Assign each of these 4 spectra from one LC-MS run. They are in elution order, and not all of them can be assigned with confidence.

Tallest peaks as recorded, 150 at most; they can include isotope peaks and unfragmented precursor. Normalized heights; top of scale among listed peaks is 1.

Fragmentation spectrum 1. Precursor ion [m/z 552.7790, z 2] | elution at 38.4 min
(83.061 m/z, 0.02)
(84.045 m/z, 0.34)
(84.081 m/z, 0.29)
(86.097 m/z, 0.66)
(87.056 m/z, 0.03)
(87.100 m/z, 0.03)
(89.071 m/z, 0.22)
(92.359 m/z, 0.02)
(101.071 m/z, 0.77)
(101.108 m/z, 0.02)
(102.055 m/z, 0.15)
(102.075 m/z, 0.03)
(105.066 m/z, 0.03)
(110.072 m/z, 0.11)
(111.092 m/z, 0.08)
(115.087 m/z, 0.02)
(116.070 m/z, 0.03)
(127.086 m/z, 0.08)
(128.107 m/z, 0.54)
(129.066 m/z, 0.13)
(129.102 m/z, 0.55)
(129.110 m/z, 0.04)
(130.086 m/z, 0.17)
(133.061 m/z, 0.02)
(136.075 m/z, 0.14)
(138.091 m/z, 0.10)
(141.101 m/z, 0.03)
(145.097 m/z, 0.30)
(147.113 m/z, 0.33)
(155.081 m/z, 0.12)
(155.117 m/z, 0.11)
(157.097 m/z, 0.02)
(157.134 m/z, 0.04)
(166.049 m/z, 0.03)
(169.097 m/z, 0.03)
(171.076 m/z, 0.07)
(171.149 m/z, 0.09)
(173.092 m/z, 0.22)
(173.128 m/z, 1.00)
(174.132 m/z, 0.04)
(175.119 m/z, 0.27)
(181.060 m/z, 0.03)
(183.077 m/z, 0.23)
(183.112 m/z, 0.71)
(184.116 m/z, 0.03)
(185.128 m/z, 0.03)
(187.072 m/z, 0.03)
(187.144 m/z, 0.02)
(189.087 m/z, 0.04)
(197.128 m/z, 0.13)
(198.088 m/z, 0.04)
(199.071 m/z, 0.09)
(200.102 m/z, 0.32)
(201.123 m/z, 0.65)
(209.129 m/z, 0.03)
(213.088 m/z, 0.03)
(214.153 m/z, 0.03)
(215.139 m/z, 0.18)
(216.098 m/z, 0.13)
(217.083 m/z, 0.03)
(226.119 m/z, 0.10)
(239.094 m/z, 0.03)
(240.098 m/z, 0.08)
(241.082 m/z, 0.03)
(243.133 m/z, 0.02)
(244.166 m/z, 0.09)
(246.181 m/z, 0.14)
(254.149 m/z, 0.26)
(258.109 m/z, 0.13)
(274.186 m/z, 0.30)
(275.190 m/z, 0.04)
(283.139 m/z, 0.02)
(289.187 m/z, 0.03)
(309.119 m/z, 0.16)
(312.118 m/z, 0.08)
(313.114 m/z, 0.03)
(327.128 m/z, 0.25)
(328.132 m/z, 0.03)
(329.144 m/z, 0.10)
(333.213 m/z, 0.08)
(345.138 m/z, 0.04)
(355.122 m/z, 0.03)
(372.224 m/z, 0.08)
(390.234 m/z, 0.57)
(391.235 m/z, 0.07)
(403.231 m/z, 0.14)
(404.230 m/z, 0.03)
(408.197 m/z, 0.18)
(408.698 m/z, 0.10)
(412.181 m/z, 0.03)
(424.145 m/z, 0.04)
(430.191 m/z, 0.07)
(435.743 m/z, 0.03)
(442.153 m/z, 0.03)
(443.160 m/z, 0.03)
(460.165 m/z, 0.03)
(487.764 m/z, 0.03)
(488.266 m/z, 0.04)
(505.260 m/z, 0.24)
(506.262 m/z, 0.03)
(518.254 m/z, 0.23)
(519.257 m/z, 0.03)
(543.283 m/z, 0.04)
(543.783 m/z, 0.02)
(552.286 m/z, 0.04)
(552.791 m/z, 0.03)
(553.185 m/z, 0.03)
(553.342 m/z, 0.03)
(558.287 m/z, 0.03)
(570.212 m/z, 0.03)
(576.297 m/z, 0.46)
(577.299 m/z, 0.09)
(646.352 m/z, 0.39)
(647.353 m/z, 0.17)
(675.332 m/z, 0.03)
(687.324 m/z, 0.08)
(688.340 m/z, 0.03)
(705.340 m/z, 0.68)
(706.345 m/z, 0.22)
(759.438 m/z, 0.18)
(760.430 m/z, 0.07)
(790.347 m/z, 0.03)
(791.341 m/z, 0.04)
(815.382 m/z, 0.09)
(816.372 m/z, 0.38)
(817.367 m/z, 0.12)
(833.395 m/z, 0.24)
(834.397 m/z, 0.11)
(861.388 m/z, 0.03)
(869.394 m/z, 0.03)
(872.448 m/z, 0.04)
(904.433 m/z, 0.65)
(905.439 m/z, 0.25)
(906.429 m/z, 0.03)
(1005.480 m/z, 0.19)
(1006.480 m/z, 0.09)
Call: VTAQEADGSVK (prob. 99%)
Precursor error: -2.2 ppm; Bonds covered: 10 of 10
Ions assigned:
84.045 immonium E-18
84.081 immonium K-17
101.071 immonium Q
101.108 immonium K
102.055 immonium E
102.075 immonium Q iso1
129.102 y1-18
130.086 y1-17
145.097 TA-28 internal
147.113 y1
155.081 TA-18 internal
173.092 TA internal
173.128 a2
174.132 a2 iso1
183.112 b2-18
184.116 b2-18 iso1
187.072 AD internal
200.102 AQ internal
201.123 b2
240.098 QE-18 internal
244.166 a3
246.181 y2
254.149 b3-18
258.109 QE internal
329.144 AQE internal
333.213 y3
372.224 y4-18
390.234 y4
391.235 y4 iso1
408.197 y8-18^2
408.698 y8-18^2 iso1
430.191 TAQE internal
505.260 y5
506.262 y5 iso1
558.287 y6-18
576.297 y6
577.299 y6 iso1
687.324 y7-18
705.340 y7
706.345 y7 iso1
815.382 y8-18
816.372 y8-17
833.395 y8
834.397 y8 iso1
904.433 y9
905.439 y9 iso1
1005.480 y10
1006.480 y10 iso1

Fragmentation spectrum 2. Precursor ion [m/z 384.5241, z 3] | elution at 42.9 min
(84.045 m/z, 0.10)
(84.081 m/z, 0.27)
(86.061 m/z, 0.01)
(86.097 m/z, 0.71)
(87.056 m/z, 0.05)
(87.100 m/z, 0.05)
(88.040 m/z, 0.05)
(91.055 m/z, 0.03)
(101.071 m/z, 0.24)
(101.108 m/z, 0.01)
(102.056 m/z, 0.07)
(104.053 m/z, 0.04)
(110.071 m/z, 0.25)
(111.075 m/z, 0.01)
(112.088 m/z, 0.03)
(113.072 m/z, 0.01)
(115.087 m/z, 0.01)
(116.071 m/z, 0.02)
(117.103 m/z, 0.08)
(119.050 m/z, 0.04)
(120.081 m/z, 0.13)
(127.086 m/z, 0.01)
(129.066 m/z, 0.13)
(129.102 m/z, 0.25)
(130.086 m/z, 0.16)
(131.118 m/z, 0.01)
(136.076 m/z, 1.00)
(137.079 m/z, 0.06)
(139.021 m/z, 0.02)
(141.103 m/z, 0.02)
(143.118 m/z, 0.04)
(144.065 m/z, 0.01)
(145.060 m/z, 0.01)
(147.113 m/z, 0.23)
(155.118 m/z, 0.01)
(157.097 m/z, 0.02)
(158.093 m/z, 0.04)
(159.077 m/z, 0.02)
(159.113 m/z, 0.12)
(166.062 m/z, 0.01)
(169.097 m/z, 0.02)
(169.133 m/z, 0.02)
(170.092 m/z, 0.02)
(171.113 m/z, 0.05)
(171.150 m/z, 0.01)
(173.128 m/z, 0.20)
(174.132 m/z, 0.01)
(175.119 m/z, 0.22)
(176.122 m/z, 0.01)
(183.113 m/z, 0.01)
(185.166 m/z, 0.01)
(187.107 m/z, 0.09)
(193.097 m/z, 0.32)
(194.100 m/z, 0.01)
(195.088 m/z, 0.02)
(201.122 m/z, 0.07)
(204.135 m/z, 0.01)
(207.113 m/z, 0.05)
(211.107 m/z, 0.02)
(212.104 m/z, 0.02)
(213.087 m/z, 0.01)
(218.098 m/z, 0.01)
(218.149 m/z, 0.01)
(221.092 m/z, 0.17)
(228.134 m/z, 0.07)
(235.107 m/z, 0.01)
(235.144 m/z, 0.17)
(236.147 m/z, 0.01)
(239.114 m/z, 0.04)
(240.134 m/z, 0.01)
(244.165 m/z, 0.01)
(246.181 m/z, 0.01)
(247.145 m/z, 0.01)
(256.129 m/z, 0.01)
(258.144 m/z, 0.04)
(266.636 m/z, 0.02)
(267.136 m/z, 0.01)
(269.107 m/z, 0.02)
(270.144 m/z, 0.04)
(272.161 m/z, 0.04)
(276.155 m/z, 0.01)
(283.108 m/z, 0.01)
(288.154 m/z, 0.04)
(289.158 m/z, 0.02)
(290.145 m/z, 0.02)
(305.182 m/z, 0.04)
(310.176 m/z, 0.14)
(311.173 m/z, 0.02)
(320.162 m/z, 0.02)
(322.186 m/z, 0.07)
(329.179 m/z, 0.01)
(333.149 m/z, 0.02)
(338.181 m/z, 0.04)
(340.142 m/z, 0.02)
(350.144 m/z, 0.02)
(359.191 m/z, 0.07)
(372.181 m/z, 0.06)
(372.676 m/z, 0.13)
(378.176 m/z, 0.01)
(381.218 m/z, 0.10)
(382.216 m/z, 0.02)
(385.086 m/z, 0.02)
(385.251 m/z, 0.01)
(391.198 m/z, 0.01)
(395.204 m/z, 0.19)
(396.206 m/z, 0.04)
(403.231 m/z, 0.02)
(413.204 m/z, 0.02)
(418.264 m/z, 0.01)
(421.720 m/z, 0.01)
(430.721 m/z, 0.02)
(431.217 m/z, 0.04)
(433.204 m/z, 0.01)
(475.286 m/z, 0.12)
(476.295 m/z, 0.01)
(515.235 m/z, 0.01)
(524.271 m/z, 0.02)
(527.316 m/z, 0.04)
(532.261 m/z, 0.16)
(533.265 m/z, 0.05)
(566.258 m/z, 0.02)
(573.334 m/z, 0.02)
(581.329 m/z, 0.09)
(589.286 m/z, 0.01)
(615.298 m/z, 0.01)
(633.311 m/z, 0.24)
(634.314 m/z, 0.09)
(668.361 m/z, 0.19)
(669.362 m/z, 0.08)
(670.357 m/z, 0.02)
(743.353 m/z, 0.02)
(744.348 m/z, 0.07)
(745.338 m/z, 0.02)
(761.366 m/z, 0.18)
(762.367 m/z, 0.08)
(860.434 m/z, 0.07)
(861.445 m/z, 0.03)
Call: AGYVQTHGYR (prob. 99%)
Precursor error: -1.3 ppm; Bonds covered: 8 of 9; Protein match: Glucose-6-phosphate 1-dehydrogenase (LOC100806107, I1N7G1)
Ions assigned:
84.045 immonium Q-17
101.071 a2
110.071 immonium H
111.075 immonium H iso1
112.088 immonium R-17
129.066 b2
136.076 immonium Y
137.079 immonium Y iso1
158.093 y1-17
175.119 y1
176.122 y1 iso1
266.636 y4^2
267.136 y4^2 iso1
311.173 VQT-18 internal
320.162 GYV internal
329.179 VQT internal
338.181 y2
372.181 y6-18^2
372.676 y6-17^2
378.176 y3-17
391.198 b4
395.204 y3
396.206 y3 iso1
421.720 y7-18^2
430.721 y7^2
515.235 y4-17
532.261 y4
533.265 y4 iso1
615.298 y5-18
633.311 y5
634.314 y5 iso1
743.353 y6-18
744.348 y6-17
761.366 y6
762.367 y6 iso1
860.434 y7
861.445 y7 iso1

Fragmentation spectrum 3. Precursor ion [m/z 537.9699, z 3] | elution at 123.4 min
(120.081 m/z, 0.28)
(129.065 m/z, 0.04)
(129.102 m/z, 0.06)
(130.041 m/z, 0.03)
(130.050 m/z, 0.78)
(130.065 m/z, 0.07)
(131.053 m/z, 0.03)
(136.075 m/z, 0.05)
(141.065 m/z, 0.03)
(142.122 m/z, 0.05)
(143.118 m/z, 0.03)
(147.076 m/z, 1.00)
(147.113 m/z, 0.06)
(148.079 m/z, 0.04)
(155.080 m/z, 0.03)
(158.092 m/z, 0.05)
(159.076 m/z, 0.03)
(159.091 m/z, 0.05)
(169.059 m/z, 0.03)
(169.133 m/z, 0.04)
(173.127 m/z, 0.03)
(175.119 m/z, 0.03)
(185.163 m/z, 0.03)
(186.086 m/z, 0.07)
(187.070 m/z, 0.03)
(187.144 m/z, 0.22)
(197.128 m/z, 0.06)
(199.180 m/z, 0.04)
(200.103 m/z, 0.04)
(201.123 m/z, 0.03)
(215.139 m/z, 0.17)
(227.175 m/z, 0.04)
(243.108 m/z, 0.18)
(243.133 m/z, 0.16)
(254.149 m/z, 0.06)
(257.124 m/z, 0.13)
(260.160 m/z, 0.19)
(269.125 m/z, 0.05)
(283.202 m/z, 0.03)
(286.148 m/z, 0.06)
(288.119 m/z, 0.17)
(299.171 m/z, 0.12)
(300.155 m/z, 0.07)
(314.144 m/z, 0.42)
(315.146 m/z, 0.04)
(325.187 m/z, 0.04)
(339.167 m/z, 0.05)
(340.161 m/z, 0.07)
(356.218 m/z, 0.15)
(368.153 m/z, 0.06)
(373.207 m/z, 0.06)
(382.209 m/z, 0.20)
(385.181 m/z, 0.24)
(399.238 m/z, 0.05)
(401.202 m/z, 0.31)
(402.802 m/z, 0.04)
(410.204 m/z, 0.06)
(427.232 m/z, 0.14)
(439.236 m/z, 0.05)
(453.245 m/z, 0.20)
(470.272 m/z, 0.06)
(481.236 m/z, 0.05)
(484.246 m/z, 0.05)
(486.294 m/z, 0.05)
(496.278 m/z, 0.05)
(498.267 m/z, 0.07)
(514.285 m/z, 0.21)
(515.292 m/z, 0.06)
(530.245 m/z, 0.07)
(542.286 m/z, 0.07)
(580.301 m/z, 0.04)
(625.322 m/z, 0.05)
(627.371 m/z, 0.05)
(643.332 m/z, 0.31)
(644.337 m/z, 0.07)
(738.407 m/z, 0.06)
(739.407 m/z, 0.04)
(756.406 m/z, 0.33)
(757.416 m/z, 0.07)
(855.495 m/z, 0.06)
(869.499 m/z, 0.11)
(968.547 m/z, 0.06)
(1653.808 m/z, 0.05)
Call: ITGEILEIVAGANALQ (prob. 99%)
Precursor error: -0.0 ppm; Bonds covered: 8 of 15
Ions assigned:
129.065 y1-18
130.050 y1-17
131.053 y1-17 iso1
141.065 TG-18 internal
147.076 y1
148.079 y1 iso1
158.092 AN-28 internal
159.076 TG internal
169.059 GE-18 internal
186.086 AN internal
187.070 GE internal
187.144 a2
197.128 b2-18
199.180 IL-28 internal
200.103 AGA internal
215.139 b2
227.175 IL internal
243.108 GAN internal
243.133 y2-17
254.149 b3-18
257.124 ANA internal
260.160 y2
288.119 TGE internal
299.171 NAL internal
300.155 GEI internal
314.144 AGAN internal
315.146 AGAN internal iso1
356.218 EIL internal
373.207 a4
401.202 b4
427.232 y4-18
486.294 a5
496.278 b5-18
514.285 b5
515.292 b5 iso1
627.371 b6
738.407 b7-18
739.407 b7-18 iso1
756.406 b7
757.416 b7 iso1
869.499 b8

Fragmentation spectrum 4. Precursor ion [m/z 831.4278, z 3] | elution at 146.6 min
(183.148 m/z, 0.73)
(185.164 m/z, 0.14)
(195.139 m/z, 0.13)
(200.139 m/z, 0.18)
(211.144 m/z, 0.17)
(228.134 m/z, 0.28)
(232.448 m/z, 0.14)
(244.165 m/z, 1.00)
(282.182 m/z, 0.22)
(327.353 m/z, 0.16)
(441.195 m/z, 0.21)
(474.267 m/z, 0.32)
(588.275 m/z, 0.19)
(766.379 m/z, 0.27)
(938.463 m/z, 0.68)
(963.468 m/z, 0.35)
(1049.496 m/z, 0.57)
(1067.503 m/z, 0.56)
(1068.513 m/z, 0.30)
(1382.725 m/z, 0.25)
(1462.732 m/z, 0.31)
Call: NLDFAQAASLPLAIETAYEGLER (prob. 60%)
Ions assigned:
183.148 LP-28 internal
200.139 a2
211.144 LP internal
228.134 b2
282.182 PLA internal
474.267 y4
766.379 y6
938.463 y8
1049.496 y9-18
1067.503 y9
1068.513 y9 iso1

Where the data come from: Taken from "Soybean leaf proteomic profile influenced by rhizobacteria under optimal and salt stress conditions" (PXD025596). The sample comes from Glycine max. The sample: material: leaf; setting: growth chamber, vermiculite; time: 28 days after planting. Digested with trypsin. Measured on Q Exactive HF.